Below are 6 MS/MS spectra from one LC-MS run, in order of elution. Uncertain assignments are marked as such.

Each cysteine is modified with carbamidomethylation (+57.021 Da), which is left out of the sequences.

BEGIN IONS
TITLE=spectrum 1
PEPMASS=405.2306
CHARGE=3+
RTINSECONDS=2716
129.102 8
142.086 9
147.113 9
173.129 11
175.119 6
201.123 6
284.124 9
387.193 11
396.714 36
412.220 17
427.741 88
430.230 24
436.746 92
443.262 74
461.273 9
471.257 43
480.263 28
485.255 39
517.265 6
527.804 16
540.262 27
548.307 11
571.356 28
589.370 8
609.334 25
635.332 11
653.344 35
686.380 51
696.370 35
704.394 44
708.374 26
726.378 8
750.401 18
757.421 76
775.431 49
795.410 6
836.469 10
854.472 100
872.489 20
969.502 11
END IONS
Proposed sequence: [+42.0106]-VLSPADKTNVK
Confidence: 0.99
Chemical formula: C53H92N14O18
Share of listed intensity explained: 70%
Labelled peaks: 147.113 = y1; 461.273 = y4; 589.370 = y5; 704.394 = y6; 775.431 = y7; 872.489 = y8; 436.746 = y8^2+; 480.263 = y9^2+; 142.086 = b1; 854.472 = b8; 427.741 = b8^2+; 129.102 = y1-18; 443.262 = y4-18; 571.356 = y5-18; 686.380 = y6-18; 757.421 = y7-18; 471.257 = y9-18^2+; 527.804 = y10-18^2+; 173.129 = int. LS-28; 201.123 = int. LS; 284.124 = int. PAD; 412.220 = int. PADK

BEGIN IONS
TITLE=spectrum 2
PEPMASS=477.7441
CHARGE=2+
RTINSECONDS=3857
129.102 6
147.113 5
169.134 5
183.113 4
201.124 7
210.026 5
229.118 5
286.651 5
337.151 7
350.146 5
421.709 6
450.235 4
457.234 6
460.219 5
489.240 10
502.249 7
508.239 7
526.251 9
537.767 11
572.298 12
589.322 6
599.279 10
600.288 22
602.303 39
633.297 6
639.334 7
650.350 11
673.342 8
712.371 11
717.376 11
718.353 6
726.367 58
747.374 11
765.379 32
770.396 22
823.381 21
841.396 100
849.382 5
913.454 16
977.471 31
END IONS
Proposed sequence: LDSYSIEK
Confidence: 0.75
Labelled peaks: 147.113 = y1; 639.334 = y5; 726.367 = y6; 841.396 = y7; 229.118 = b2; 129.102 = y1-18; 823.381 = y7-18; 201.124 = a2

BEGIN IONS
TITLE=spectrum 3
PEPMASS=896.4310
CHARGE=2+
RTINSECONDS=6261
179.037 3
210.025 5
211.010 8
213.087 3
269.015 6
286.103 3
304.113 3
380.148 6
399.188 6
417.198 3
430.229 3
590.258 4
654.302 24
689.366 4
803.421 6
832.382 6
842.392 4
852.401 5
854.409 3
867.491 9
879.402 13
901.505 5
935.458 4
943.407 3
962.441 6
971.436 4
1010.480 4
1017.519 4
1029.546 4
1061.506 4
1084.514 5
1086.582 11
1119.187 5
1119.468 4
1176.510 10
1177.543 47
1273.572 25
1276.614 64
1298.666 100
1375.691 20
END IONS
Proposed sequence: SESLVVCDVAEDLVEK
Confidence: 0.90
Chemical formula: C75H126N18O30S
Share of listed intensity explained: 35%
Labelled peaks: 803.421 = y7; 1017.519 = y9; 1177.543 = y10; 1276.614 = y11; 1375.691 = y12; 304.113 = b3; 417.198 = b4; 286.103 = b3-18; 399.188 = b4-18; 971.436 = b9-18

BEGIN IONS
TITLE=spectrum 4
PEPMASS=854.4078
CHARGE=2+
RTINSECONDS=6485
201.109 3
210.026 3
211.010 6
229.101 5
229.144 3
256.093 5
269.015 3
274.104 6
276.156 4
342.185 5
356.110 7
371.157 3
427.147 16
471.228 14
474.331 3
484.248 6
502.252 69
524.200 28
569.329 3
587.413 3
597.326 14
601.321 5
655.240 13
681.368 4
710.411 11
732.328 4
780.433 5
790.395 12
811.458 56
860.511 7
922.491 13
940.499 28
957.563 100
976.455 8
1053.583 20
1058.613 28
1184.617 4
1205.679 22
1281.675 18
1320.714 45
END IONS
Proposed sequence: [-17.0265]-QEDAPMIEPLVPEEK
Confidence: 0.99
Chemical formula: C75H118N16O27S
Share of listed intensity explained: 50%
Labelled peaks: 276.156 = y2; 502.252 = y4; 601.321 = y5; 811.458 = y7; 940.499 = y8; 1053.583 = y9; 1184.617 = y10; 1281.675 = y11; 356.110 = b3; 427.147 = b4; 524.200 = b5; 655.240 = b6; 922.491 = y8-18; 229.101 = int. PM; 342.185 = int. PMI; 471.228 = int. PMIE; 681.368 = int. PMIEPL

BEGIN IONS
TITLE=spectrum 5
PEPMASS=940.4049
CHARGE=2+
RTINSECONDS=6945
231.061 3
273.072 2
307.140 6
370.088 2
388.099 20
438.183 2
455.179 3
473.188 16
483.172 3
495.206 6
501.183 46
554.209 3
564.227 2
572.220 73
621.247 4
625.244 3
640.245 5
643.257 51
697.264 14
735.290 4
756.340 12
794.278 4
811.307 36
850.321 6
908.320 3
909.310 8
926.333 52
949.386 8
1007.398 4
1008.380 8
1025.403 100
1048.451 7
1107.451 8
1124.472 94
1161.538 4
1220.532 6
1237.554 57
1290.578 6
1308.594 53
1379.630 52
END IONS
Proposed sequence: unidentified

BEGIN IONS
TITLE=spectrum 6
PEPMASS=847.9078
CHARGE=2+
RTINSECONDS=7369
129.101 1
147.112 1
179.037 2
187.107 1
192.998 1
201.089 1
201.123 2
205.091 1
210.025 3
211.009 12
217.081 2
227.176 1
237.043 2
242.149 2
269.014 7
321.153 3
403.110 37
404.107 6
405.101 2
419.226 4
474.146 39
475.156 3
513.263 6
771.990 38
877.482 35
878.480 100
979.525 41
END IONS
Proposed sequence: unknown

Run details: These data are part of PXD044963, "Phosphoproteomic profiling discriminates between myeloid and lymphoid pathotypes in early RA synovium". The specimen is from Homo sapiens. Recorded for this sample: material: synovial tissue biopsy; clinical group: rheumatoid arthritis, lymphoid pathotype; treatment: none (treatment-naive); extract: total proteome. Peptides were produced with trypsin as the protease. Mass spectrometer used: Q Exactive.